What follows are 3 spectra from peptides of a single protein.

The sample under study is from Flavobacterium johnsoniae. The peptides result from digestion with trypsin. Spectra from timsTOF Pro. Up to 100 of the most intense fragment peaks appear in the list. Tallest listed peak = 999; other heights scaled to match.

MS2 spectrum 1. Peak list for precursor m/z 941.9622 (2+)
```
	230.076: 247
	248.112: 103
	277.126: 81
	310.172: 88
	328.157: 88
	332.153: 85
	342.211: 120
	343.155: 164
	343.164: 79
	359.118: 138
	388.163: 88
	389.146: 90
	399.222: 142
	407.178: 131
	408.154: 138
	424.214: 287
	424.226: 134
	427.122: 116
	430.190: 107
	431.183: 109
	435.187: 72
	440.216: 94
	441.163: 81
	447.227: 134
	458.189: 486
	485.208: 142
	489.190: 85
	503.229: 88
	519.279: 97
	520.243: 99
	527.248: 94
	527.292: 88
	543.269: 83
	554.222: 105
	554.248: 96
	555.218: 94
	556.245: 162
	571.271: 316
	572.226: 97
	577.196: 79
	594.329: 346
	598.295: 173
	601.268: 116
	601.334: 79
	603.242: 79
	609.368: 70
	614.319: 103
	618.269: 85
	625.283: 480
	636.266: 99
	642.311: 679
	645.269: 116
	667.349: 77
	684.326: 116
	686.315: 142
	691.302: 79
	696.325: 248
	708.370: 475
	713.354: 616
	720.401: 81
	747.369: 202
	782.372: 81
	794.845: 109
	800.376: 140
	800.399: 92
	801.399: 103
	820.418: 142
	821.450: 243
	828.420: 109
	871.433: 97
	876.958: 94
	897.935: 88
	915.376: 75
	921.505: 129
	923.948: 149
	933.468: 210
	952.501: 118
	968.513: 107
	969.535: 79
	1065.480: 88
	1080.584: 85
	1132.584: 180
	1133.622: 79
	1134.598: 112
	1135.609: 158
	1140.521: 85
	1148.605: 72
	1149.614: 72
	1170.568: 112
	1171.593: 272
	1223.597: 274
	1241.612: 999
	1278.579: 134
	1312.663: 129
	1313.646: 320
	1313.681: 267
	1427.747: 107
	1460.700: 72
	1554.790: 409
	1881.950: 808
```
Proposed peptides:
1. DNVEIAASDFLNGLNYK: confident
Fragment annotation:
230.076	b2
310.172	y2
424.214	y3
430.190	a4
441.163	b4-17
458.189	b4
554.248	b5-17
571.271	b5
594.329	y5
625.283	b6-17
642.311	b6
696.325	b7-17
708.370	y6
713.354	b7
782.372	b8-18
800.376	b8
821.450	y7
933.468	precursor-17(2+)
968.513	y8
1170.568	y10
1223.597	y11-18
1241.612	y11
1312.663	y12
1554.790	y14

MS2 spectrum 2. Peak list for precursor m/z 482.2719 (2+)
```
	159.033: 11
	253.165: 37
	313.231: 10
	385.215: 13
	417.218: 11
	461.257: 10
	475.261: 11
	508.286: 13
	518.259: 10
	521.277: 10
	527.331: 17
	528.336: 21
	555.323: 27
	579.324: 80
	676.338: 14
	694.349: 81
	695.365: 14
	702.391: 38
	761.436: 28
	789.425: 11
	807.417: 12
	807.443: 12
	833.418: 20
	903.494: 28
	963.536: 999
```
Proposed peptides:
1. LRDAVFSR: confident
Fragment annotation:
253.165	b2-17
385.215	b3
417.218	y7-17(2+)
508.286	y4
527.331	a5
555.323	b5
579.324	y5
676.338	y6-18
694.349	y6
702.391	b6
789.425	b7
833.418	y7-17
963.536	precursor

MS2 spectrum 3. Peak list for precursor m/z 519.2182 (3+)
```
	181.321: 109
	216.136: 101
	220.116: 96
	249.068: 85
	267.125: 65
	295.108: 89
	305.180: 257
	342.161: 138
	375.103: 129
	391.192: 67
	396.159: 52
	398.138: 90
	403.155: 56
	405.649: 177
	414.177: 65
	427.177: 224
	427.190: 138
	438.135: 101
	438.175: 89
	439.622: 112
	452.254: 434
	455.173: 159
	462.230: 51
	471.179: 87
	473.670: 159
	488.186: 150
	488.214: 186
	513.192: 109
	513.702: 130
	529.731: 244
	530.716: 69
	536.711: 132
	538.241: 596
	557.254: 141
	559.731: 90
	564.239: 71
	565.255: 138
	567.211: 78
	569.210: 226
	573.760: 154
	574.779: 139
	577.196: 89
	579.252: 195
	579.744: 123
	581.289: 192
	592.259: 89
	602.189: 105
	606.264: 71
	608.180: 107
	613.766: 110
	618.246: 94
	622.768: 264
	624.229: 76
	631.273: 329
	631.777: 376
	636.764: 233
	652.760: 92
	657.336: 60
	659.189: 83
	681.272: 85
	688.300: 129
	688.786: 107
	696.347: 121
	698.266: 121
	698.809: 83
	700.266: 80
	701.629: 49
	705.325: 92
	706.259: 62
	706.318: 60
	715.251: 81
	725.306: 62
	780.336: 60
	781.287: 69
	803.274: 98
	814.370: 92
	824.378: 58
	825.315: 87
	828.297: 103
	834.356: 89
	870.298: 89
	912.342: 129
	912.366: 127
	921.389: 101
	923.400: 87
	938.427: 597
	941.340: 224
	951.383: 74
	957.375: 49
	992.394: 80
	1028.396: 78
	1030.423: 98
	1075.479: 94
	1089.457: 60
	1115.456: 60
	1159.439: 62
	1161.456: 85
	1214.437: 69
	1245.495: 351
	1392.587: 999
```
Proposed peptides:
1. YMDAHNENEFASK: confident
Fragment annotation:
216.136	y2-18
295.108	b2
305.180	y3
438.175	DAHN internal
452.254	y4
455.173	MDAH internal
488.186	b8(2+)
529.731	y9-17(2+)
538.241	y9(2+)
565.255	y10-17(2+)
573.760	y10(2+)
581.289	y5
618.246	b5
622.768	y11-17(2+)
631.273	y11(2+)
631.777	y11(2+) iso1
652.760	b11-18(2+)
715.251	b6-17
824.378	y7
921.389	y8-17
938.427	y8
1075.479	y9
1392.587	y12

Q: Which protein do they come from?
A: Leucine--tRNA ligase (leuS, A5FMG2).

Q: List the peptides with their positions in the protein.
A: DNVEIAASDFLNGLNYK (448-464), LRDAVFSR (488-495), YMDAHNENEFASK (587-599).

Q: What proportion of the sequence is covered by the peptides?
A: 38 of 954 residues; coverage 4%.